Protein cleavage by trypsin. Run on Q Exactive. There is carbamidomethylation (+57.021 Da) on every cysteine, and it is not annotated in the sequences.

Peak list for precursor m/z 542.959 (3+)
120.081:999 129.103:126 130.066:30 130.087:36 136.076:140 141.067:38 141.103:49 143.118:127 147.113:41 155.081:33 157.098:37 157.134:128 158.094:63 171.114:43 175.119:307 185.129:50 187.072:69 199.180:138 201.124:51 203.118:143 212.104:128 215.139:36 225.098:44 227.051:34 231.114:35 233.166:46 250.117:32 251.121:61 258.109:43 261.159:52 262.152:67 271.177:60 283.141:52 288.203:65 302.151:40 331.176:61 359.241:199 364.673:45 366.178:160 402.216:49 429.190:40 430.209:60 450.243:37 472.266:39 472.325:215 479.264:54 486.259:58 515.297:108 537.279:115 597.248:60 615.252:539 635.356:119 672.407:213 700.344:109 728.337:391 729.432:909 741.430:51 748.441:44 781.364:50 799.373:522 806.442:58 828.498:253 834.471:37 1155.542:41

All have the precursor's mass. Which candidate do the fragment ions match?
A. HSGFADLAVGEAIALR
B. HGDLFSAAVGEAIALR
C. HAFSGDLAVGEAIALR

A

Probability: 0.99
Annotation:
120.081	immonium F
729.432	y7+
615.252	b6+
799.373	b8+
728.337	b7+
175.119	y1+
828.498	y8+
472.325	y4+
672.407	y6+
359.241	y3+
157.134	internal-LA-CO
143.118	internal-AV-CO
129.103	internal-VG-CO
537.279	prec-NH3+++
700.344	a7+
187.072	internal-AD
288.203	y2+
158.094	y1-NH3+
271.177	y2-NH3+
597.248	b6-H2O+
185.129	internal-LA
781.364	b8-H2O+
364.673	b7++
225.098	b2+
171.114	internal-AV
258.109	internal-GEA
1155.542	b12+
429.190	b4+
157.098	internal-VG